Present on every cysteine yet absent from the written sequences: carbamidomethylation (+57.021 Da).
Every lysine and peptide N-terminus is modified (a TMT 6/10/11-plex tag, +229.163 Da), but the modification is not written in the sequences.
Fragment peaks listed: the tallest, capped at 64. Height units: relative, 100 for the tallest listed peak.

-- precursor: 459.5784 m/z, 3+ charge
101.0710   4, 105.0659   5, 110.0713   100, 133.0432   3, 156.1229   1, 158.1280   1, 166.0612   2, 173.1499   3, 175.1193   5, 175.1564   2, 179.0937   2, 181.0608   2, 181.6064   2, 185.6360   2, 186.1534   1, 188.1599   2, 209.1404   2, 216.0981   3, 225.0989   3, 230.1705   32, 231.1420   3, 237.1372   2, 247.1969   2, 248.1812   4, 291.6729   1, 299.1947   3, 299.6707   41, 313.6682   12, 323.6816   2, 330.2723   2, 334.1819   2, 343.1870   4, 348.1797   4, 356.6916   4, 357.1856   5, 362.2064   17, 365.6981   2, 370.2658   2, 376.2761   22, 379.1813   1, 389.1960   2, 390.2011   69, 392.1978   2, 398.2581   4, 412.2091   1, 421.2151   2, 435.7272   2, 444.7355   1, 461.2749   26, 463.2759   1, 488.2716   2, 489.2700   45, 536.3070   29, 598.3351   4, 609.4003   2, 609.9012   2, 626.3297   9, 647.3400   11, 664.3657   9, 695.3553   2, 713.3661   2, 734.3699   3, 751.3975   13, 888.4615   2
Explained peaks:
101.0710,imm(Q)
110.0713,imm(H)
133.0432,imm(C(cam))
209.1404,VH-CO internal
216.0981,SQ internal
225.0989,HS internal
230.1705,tag ion
237.1372,VH internal
313.6682,b3++
348.1797,b4-H2O++
357.1856,b4++
362.2064,a1
376.2761,y1
390.2011,b1
412.2091,b5-H2O++
421.2151,b5++
435.7272,y5-H2O++
444.7355,y5++
461.2749,a2
489.2700,b2
536.3070,y2
598.3351,a3
626.3297,b3
647.3400,y3-NH3
664.3657,y3
695.3553,b4-H2O
713.3661,b4
734.3699,y4-NH3
751.3975,y4
888.4615,y5
First choice: CVHSQCK (prob. 0.99)
Modifications: only the fixed ones; Calculated mass: 1375.7106 Da; Cleavages seen: 6 of 6; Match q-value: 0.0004; Source protein: NFX1-type zinc finger-containing protein 1 (Znfx1, Q8R151); Order taken from the database: none

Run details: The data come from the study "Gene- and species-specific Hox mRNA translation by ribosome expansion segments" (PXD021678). Sample species: Mus musculus. Experimental condition: strain: C3H/10T1/2; material: cell lysate; extract: 4xS1m aptamer RNA pulldown, RNase A eluate. Cleaved with trypsin. Mass spectrometer: LTQ Orbitrap Elite. Fragmentation method: HCD.